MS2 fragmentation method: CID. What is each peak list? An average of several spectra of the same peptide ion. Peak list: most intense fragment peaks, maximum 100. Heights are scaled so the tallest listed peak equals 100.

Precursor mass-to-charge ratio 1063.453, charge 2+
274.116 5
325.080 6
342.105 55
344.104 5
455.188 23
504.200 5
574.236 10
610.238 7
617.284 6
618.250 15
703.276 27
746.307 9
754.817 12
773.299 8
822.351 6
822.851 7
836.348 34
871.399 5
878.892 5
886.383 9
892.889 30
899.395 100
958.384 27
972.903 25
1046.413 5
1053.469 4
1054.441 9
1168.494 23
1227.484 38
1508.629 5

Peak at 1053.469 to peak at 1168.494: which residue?
The two peaks differ by 115.025; this matches aspartate (D), residue mass 115.027.

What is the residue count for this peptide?
The peptide has 17 residues.

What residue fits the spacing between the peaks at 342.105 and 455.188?
Difference 113.083, in line with leucine or isoleucine (L/I) (residue mass 113.084).

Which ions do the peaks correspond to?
[(342.105, "y2"), (455.188, "y3"), (618.250, "y4"), (746.307, "y5"), (958.384, "y7"), (1227.484, "y10"), (574.236, "b4"), (703.276, "b5"), (899.395, "b7"), (1053.469, "b9"), (1168.494, "b10"), (1508.629, "b13"), (754.817, "b13^2"), (836.348, "b14^2"), (892.889, "b15^2"), (972.903, "b16^2"), (871.399, "a7"), (1054.441, "precursor-H2O^2"), (274.116, "int(IC[Carbamidomethyl])"), (504.200, "int(PDQY)"), (610.238, "int(PGDPDQ)"), (617.284, "int(PDQYI)")]

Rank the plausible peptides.
C[Carbamidomethyl]YHIEPVPGDPDQYIC[Carbamidomethyl]Y (confidence 99%)